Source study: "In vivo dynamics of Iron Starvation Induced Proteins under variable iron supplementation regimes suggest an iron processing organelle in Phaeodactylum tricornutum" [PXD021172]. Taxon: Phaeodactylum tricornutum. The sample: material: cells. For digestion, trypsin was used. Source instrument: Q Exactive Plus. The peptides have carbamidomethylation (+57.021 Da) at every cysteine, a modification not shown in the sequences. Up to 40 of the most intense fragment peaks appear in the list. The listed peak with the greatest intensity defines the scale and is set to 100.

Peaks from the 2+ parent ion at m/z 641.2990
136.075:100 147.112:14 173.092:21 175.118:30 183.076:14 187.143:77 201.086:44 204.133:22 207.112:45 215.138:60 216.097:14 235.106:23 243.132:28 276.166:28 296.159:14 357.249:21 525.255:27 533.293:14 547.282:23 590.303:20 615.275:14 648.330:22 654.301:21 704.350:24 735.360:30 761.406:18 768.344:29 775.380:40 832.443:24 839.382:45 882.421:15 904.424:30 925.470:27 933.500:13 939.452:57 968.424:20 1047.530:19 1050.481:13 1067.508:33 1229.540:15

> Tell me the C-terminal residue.
Arginine, i.e. R.

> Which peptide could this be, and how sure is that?
1. EALEANGFQM(ox)R (99%)

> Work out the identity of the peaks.
a(2) 173.092, y(1) 175.118, b(2)-H2O 183.076, b(2) 201.086, b(3)-H2O 296.159, y(5)-CH4SO 590.303, y(5) 654.301, y(6)-CH4SO 704.350, y(6) 768.344, y(7)-CH4SO 775.380, y(7) 839.382, y(8)-CH4SO 904.424, y(8) 968.424
Another precursor seems to contribute: TIQGFSTAAETR, charge 2, m/z 641.32; its peaks: b(2) 215.138, y(2) 276.166, b(5) 547.282, y(6) 648.330, y(7) 735.360, y(9) 939.452, y(10) 1067.508